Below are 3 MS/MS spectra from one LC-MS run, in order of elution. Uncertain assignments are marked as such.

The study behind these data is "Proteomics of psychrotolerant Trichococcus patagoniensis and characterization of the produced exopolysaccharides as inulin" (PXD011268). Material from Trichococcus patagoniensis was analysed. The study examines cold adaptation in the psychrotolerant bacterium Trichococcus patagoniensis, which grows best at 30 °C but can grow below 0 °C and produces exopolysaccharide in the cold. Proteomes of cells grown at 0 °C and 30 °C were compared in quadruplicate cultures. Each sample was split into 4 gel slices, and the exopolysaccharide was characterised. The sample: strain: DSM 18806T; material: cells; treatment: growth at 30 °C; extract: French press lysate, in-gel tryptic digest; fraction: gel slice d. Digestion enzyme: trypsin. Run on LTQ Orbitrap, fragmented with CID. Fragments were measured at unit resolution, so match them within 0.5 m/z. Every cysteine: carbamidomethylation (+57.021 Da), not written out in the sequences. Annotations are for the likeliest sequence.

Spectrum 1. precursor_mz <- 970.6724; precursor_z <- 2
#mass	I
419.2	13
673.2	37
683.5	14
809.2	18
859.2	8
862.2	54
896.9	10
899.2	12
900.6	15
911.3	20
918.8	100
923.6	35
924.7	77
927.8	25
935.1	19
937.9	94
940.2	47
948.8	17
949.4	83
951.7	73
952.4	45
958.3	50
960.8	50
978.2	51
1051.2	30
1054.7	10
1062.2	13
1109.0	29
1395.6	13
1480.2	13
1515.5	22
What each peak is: no assignments
Candidate sequences: unknown

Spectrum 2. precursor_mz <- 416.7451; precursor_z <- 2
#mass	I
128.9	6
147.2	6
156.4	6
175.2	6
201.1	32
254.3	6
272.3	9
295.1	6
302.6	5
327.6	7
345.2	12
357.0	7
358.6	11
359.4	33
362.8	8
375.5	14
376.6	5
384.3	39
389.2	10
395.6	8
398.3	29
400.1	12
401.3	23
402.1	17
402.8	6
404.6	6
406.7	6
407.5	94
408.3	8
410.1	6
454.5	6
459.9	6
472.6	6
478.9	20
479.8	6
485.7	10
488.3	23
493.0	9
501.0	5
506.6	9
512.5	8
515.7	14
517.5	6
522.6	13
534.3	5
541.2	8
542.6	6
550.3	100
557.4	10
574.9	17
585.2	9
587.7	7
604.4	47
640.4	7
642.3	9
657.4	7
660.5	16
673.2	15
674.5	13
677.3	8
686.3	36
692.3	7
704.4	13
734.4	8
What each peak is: no assignments
Candidate sequences: no confident match

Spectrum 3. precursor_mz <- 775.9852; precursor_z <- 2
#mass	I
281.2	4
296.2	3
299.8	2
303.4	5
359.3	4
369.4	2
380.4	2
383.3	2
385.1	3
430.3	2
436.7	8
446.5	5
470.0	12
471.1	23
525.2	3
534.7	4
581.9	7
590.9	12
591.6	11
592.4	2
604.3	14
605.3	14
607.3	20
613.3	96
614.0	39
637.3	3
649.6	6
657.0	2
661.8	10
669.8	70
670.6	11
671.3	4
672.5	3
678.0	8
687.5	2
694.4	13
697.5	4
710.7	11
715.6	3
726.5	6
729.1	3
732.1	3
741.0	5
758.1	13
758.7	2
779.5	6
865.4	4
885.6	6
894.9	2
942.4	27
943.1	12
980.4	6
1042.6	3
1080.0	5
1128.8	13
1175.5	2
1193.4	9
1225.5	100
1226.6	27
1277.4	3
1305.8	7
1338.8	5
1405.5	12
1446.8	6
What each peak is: 359.3 = y3; 430.3 = y4; 942.4 = y9; 1128.8 = y11; 1225.5 = y12; 613.3 = y12(2+); 1338.8 = y13; 669.8 = y13(2+); 1305.8 = b13; 525.2 = y5-H2O; 604.3 = y12-H2O(2+); 1175.5 = b12-NH3; 980.4 = a10; 1226.6 = y12 M+1
Candidate sequences:
* IVLPSVGNEVIALVK, 95%
Mods: none; Source protein: Amino acid ABC transporter membrane protein (PAAT family) (C8U37_101159, A0A2T5IR68); Species: Trichococcus patagoniensis